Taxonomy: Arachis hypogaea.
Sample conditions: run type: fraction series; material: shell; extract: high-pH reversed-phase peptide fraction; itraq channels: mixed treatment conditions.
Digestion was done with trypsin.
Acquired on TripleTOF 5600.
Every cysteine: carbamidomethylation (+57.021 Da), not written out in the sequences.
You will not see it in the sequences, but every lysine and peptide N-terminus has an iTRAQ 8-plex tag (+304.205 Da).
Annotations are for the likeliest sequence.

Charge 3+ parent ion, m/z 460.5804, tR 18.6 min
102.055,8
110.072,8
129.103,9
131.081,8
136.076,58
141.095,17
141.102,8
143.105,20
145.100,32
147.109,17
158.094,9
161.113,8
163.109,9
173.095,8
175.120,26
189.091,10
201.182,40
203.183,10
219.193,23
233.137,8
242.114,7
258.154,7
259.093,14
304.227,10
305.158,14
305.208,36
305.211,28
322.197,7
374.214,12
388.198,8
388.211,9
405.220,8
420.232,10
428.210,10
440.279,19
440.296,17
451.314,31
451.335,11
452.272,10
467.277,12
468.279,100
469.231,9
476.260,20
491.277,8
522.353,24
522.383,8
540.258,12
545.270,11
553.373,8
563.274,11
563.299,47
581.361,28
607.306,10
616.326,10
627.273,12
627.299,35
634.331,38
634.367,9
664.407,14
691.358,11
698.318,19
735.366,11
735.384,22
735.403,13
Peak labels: [(175.12, "y1+"), (469.23, "y3+"), (540.26, "y4+"), (627.30, "y5+"), (698.32, "y6+"), (468.28, "b1+"), (581.36, "b2+"), (158.09, "y1-NH3+"), (305.16, "y2-NH3+"), (476.26, "y4-CH4SO+"), (563.30, "y5-CH4SO+"), (634.33, "y6-CH4SO+"), (735.38, "y7-CH4SO+"), (664.41, "b3-H2O+"), (440.28, "a1+"), (553.37, "a2+"), (136.08, "imm(Y)")]
Peptide call: YLTASAM[Oxidation]FR
P(correct): 99%
Modifications: oxidation on M7 | Formula: C55[13C]7H98N15[15N]O17S | Precursor mass error: -2.0 ppm | Explained intensity: 43% | Observed mass: 1378.719 Da | Order not shown by the fragments: M7-F8